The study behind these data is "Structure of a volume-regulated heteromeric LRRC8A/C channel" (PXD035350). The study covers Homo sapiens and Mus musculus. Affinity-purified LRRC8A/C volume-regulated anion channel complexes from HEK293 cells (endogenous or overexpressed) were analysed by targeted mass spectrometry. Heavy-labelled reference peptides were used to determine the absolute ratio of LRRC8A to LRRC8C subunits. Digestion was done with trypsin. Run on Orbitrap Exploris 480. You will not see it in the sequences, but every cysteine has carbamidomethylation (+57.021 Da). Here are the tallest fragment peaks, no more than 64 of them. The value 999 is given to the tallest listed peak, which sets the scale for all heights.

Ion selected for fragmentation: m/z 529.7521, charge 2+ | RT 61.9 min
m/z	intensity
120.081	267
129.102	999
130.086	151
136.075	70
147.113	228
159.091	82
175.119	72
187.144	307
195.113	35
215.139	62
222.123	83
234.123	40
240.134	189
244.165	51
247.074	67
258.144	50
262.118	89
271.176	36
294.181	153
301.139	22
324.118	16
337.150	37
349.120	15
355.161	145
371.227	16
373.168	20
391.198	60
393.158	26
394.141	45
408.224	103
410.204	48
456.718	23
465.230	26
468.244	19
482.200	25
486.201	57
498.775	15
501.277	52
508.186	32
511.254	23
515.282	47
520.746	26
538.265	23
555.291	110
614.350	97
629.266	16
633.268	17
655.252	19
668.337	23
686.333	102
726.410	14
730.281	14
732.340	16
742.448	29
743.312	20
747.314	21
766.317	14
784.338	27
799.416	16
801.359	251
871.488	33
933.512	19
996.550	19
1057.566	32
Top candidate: EKDMFNFK
Confidence: high, 99%
Elemental formula: C48H71N11O14S
Backbone bonds with an ion: 7 of 7
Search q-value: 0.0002
Source protein: E3 ubiquitin-protein ligase BRE1A (RNF20, Q5VTR2)
Protein positions: 873-880
Precursor neutral mass: 1057.490 Da
Stretches of unproven order: none
Fragment matches:
147.113	y1
294.181	y2
408.224	y3
555.291	y4
686.333	y5
801.359	y6
465.230	y7++
258.144	b2
373.168	b3
129.102	y1-H2O
130.086	y1-NH3
391.198	y3-NH3
538.265	y4-NH3
784.338	y6-NH3
456.718	y7-NH3++
240.134	b2-H2O
355.161	b3-H2O
486.201	b4-H2O
633.268	b5-H2O
747.314	b6-H2O
520.746	parent-H2O++
234.123	int(FN-CO)
247.074	int(DM)
262.118	int(FN)
393.158	int(MFN)
394.141	int(DMF)
508.186	int(DMFN)
120.081	imm F